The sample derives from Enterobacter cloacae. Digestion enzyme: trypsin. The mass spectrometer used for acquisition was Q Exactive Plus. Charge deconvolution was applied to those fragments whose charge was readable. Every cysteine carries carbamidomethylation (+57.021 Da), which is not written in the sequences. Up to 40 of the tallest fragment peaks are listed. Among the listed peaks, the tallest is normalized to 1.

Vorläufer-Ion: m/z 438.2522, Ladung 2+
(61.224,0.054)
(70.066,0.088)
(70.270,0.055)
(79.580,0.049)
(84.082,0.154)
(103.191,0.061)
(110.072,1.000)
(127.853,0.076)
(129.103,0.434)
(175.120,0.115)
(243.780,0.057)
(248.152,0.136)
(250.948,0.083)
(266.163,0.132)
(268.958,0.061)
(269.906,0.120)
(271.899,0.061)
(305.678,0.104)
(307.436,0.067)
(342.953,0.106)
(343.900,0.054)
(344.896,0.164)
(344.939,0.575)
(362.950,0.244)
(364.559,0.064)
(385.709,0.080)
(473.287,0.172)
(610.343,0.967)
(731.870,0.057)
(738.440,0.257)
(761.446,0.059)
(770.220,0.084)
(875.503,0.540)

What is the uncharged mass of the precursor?
M = (m/z − 1.00728) × 2 = 874.490 Da.

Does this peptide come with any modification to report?
No.

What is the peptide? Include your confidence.
* HKHANLR | very likely

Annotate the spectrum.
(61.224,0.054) unassigned
(70.066,0.088) unassigned
(70.270,0.055) unassigned
(79.580,0.049) unassigned
(84.082,0.154) Imm-K-NH3
(103.191,0.061) unassigned
(110.072,1.000) Imm-H
(127.853,0.076) unassigned
(129.103,0.434) unassigned
(175.120,0.115) y1
(243.780,0.057) unassigned
(248.152,0.136) b2-H2O
(250.948,0.083) unassigned
(266.163,0.132) b2
(268.958,0.061) unassigned
(269.906,0.120) unassigned
(271.899,0.061) unassigned
(305.678,0.104) y5++
(307.436,0.067) unassigned
(342.953,0.106) unassigned
(343.900,0.054) unassigned
(344.896,0.164) unassigned
(344.939,0.575) unassigned
(362.950,0.244) unassigned
(364.559,0.064) unassigned
(385.709,0.080) unassigned
(473.287,0.172) y4
(610.343,0.967) y5
(731.870,0.057) unassigned
(738.440,0.257) y6
(761.446,0.059) unassigned
(770.220,0.084) unassigned
(875.503,0.540) p

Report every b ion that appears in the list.
b2.

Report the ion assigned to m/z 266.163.
The ion b2 accounts for m/z 266.163: the first 2 residues (HK), charge 1+.